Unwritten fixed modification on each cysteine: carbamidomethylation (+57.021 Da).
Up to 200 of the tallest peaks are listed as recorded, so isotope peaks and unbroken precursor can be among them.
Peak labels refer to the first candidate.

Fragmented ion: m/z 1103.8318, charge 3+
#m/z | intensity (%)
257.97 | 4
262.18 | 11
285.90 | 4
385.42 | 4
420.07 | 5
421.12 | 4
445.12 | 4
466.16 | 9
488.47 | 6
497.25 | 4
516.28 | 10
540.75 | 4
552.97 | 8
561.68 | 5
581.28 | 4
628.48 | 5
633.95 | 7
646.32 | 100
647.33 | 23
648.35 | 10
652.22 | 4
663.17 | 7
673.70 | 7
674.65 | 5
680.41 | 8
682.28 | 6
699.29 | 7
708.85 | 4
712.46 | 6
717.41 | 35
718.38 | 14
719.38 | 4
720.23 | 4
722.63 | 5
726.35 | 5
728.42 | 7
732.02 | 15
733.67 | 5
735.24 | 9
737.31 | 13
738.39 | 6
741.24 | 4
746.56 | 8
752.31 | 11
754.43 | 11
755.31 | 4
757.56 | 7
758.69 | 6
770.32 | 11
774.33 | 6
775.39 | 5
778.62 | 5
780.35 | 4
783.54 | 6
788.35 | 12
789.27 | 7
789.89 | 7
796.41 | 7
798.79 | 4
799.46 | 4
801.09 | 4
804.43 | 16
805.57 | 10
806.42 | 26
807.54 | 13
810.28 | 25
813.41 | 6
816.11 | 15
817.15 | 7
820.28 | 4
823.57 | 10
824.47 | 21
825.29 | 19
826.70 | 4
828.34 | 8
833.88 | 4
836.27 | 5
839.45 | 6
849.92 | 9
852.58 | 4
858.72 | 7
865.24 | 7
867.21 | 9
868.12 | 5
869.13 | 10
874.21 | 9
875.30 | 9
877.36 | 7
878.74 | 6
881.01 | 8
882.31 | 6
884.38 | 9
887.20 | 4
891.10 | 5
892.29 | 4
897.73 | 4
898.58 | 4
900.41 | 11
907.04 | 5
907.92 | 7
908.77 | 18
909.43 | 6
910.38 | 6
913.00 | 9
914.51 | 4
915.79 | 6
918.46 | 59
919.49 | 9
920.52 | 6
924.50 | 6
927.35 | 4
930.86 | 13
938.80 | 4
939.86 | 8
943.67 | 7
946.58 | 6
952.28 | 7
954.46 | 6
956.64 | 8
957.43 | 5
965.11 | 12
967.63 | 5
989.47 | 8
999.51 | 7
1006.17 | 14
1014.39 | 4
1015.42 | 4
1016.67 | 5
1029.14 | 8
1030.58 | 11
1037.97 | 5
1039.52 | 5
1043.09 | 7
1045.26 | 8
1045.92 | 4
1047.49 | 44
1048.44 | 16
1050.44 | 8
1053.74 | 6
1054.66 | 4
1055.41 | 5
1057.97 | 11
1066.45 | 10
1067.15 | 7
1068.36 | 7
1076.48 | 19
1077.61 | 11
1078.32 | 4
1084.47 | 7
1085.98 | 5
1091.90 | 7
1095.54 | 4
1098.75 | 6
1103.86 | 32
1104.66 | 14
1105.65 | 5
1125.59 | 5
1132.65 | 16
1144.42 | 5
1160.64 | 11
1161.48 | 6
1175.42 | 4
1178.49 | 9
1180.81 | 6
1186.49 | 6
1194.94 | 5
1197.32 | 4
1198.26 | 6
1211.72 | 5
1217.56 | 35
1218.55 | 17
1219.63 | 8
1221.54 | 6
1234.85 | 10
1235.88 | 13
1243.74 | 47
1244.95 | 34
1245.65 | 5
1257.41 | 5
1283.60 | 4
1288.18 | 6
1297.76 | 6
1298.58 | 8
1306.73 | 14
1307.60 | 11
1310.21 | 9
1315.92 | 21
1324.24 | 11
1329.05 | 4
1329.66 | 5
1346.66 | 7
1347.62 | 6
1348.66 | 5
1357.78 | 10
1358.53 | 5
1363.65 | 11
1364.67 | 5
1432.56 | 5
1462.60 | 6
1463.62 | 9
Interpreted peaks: y6 at 646.32, y9 at 918.46, y24++ at 1243.74, y10 at 1047.49, y7 at 717.41, y12 at 1217.56, b8-H2O at 806.42, y6 13C at 647.33, y26++ at 1315.92, y12 13C at 1218.55, y10 13C at 1048.44, y8 at 804.43, b16-H2O++ at 816.11, y7 13C at 718.38, b7 at 737.31, b8-H2O 13C at 807.54, y19-H2O++ at 965.11, y9-H2O at 900.41, y2 at 262.18, y11 at 1160.64, b13 at 1363.65, y8 13C at 805.57, y21++ or b21-H2O++ at 1066.45, y9 13C at 919.49, b4 at 466.16, b11 at 1178.49, b6 at 680.41, y13 at 1346.66, b14 at 1462.60, y13 13C at 1347.62, b13 13C at 1364.67
Interpretation: SAM[Oxidation]CLTGSPQEQGVSVVSEEGLENSAPESASR
Certainty: firm, 99%
Modified residues: oxidation on M3
Chemical formula: C132H217N39O56S2
Monoisotopic mass: 3308.4773 Da
Matched intensity: 34%
Bond coverage: 16 of 31
Organism: Homo sapiens

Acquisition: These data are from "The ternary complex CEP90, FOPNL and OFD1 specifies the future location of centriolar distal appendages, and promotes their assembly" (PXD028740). The sample was taken from Homo sapiens. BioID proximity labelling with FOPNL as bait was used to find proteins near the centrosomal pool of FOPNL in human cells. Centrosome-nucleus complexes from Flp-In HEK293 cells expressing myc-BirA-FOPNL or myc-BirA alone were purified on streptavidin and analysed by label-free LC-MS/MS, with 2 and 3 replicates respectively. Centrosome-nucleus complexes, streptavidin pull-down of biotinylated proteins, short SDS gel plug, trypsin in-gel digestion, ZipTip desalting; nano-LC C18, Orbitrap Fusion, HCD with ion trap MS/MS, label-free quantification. Experimental condition: strain: HEK293 Flp-In T-REx; material: centrosome-nucleus complexes; extract: streptavidin pull-down (BioID). Digest: trypsin. Which instrument and fragmentation? Orbitrap Fusion and CID. Fragment m/z values are accurate only to about 0.5.